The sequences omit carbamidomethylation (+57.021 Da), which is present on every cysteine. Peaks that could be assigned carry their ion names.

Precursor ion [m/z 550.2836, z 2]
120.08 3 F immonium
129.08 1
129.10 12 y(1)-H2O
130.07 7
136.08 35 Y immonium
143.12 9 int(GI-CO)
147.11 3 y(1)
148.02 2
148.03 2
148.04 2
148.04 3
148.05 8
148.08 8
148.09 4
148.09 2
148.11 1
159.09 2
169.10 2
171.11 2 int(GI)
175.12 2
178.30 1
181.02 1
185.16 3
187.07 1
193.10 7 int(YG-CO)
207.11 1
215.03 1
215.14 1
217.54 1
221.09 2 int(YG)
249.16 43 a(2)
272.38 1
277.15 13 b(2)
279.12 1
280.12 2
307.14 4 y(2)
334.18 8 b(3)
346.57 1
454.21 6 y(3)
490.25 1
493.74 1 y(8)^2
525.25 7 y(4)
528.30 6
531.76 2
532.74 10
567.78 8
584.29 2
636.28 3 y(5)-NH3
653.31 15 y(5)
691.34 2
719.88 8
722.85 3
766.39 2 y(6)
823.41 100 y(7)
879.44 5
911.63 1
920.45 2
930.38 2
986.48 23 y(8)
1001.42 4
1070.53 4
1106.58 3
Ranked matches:
#1 LYGIQAFCK: 99%
Modifications: only the fixed ones | Calculated mass: 1098.5532 Da | Precursor error: -0.5 ppm | Explained intensity: 70% | Bonds covered: 8 of 8 | Protein match: GrpE protein homolog 1, mitochondrial (GRPEL1, Q9HAV7) | Species: Homo sapiens | Precursor neutral mass: 1098.553 Da | Order not shown by the fragments: none

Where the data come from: Sample: Homo sapiens. Recorded for this sample: strain: Jurkat T cells with Raji B cells; material: cell lysate; extract: Strep-Tactin affinity purification of PD-1 complexes. Digestion enzyme: trypsin. The instrument used was Orbitrap Fusion Lumos. Charge deconvolution was applied to those fragments whose charge was readable.